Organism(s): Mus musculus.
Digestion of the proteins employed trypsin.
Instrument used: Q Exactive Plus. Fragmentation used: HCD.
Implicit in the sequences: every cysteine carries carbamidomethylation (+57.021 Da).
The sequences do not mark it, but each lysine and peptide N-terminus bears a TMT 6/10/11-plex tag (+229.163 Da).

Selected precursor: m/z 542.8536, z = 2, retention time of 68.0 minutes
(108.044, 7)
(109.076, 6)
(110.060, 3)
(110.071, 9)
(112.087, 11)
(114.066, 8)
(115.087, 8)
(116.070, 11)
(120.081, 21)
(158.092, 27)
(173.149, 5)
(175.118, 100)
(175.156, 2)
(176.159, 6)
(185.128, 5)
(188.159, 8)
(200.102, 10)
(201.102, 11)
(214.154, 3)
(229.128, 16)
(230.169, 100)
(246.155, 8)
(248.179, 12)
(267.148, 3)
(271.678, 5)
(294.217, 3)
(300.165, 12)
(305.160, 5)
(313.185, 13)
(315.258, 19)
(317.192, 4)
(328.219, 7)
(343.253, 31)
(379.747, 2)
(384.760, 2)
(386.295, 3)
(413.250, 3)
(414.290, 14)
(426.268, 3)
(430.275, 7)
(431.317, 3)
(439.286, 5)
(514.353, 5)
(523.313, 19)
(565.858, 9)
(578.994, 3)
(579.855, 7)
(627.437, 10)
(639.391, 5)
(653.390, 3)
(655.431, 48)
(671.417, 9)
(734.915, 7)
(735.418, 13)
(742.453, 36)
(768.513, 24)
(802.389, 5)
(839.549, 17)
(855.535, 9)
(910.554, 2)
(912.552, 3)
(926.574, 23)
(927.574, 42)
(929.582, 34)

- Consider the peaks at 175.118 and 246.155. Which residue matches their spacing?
  The spacing of 71.037 matches alanine (A), whose residue mass is 71.037.

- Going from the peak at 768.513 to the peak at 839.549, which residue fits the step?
  The two peaks differ by 71.036; this matches alanine (A), residue mass 71.037.

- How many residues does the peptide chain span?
  Residue count: 8.

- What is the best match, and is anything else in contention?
  - LAQILAAR: 99%

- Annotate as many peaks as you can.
  175.118	y1 +R
246.155	y2 +A
317.192	y3 +A
430.275	y4 +L
671.417	y6 +QI
742.453	y7 +A
343.253	b1 +L
414.290	b2 +A
655.431	b4 +QI
768.513	b5 +L
839.549	b6 +A
158.092	y1-NH3
229.128	y2-NH3
300.165	y3-NH3
413.250	y4-NH3
315.258	a1
386.295	a2
514.353	a3
627.437	a4
185.128	int. LA
200.102	int. AQ
313.185	int. AQI
426.268	int. AQIL
112.087	imm R-NH3
230.169	tag ion

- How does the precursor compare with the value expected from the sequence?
  A theoretical m/z of 542.8556 puts the error at -3.8 ppm.